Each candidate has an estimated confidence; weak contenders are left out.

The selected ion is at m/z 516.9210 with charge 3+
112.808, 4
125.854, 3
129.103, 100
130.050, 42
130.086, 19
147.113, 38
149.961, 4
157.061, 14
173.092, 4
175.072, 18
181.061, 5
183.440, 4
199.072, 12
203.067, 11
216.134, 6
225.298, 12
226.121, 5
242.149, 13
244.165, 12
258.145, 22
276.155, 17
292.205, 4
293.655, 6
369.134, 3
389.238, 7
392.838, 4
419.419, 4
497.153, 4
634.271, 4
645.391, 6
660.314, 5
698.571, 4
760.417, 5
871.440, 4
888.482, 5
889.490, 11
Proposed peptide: [+42.0106]-SSDNSKQDKQIEK - fairly confident, 95%
Molecular formula: C62H105N19O27
Precursor error: -1.0 ppm
Intensity explained: 74%
Bonds covered: 7 of 12
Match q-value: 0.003
Protein: Mitochondrial oxaloacetate transport protein (OAC1, P32332)
Protein positions: 2-14
Organism: Saccharomyces cerevisiae
Neutral mass: 1547.741 Da
Residues whose order the peaks leave open: S2-K6, K9-Q10
Annotation:
129.103,y1-H2O
130.050,b1
147.113,y1
258.145,y2-H2O
130.086,y1-NH3
175.072,internal SD-CO
276.155,y2
242.149,internal QI
199.072,b2-H2O
203.067,internal SD
389.238,y3
216.134,internal SK
645.391,y5
760.417,y6
888.482,y7
871.440,y7-NH3

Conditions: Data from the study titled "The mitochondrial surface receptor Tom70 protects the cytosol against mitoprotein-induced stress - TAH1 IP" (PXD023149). The sample was taken from Saccharomyces cerevisiae. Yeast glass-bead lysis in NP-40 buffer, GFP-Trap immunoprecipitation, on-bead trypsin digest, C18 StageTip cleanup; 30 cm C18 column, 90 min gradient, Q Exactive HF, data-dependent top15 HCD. Experimental condition: material: cell lysate; extract: GFP-Trap immunoprecipitate. Protease for the digest: trypsin. Spectra were acquired on Q Exactive HF. Multiply charged fragments may be listed at their singly charged m/z, since the data were charge-deconvoluted.